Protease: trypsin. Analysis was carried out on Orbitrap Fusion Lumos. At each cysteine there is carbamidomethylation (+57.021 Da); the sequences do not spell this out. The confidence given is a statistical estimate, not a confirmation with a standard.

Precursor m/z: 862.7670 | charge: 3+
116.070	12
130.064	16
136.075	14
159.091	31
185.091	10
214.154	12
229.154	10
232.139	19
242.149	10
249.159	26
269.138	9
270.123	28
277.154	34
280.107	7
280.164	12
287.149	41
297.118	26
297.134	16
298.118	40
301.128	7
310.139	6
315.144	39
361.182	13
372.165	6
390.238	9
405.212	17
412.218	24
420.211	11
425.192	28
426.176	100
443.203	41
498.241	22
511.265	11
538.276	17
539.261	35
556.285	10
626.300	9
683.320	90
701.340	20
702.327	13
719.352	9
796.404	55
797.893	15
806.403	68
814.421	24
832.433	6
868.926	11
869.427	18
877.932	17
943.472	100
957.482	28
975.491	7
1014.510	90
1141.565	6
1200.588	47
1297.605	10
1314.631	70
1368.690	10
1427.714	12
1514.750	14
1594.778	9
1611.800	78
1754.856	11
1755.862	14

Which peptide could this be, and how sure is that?
- QWQIYIE[Methyl]PSINWAFLGQHEGR: 0.90

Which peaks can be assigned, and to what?
136.08 immonium Y
159.09 immonium W
185.09 int PS
214.15 int QI-CO
232.14 y2
242.15 int QI
249.16 int IY-CO
277.15 int IY
287.15 a2
297.13 b2-H2O
298.12 b2-NH3
301.13 int NW
315.14 b2
361.18 y3
372.17 int NWA
390.24 int IYI
405.21 int QIY
412.22 int PSIN
420.21 int YIE[Methyl]
425.19 b3-H2O
426.18 b3-NH3
443.20 b3
498.24 y4
538.28 b4-H2O
539.26 b4-NH3
556.29 b4
626.30 y5
683.32 y6
701.34 b5-H2O
702.33 b5-NH3
719.35 b5
796.40 y7
797.89 y14-NH3 2+
806.40 y14 2+
814.42 b6-H2O
832.43 b6
868.93 y15-H2O 2+
869.43 y15-NH3 2+
877.93 y15 2+
943.47 y8
957.48 b7-H2O
975.49 b7
1014.51 y9
1141.57 b9-H2O
1200.59 y10
1297.61 y11-NH3
1314.63 y11
1368.69 b11-H2O
1427.71 y12
1514.75 y13
1594.78 y14-NH3
1611.80 y14
1754.86 y15
1755.86 y15 isotope

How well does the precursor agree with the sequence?
Theoretical m/z 862.7678; mass error -0.9 ppm.

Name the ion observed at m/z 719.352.
What appears at m/z 719.352 is b5, namely the first 5 residues (QWQIY), charge 1+.

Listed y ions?
y2, y3, y4, y5, y6, y7, y8, y9, y10, y11, y12, y13, y14 and y15.